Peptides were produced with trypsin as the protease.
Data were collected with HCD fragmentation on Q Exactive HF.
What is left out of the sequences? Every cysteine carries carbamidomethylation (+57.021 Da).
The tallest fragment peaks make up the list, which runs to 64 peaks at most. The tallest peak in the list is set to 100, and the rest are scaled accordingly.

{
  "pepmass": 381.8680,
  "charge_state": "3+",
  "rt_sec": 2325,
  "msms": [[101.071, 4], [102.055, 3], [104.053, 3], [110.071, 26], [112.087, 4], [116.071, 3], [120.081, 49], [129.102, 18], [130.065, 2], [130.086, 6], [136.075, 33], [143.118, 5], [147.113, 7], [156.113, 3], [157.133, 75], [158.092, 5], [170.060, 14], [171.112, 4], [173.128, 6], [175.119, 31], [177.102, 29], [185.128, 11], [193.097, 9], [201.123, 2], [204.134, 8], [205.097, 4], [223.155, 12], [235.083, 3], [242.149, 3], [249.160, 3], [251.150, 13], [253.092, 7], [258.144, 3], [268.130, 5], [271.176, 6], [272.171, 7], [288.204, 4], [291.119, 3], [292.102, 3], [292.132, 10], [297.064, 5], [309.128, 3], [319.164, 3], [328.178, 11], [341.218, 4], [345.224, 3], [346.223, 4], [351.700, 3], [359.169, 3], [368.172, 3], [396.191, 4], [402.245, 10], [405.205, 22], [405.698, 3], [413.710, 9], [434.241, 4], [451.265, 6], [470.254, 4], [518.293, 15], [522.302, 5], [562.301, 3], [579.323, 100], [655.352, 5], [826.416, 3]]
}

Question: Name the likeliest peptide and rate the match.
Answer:
1) GFIGNHLTER (99%)

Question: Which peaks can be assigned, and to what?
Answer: {"120.08": "imm. F", "175.12": "y1", "177.10": "a2", "110.07": "imm. H", "405.21": "y3", "518.29": "y4", "328.18": "y5 2+", "413.71": "y7 2+", "158.09": "y1-NH3", "655.35": "y5", "470.25": "y8 2+", "205.10": "b2", "112.09": "imm. R-NH3", "102.06": "imm. E", "309.13": "int(GNH)", "826.42": "y7"}

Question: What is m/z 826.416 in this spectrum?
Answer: m/z 826.416 corresponds to y7, i.e. the last 7 residues (GNHLTER), charge 1+.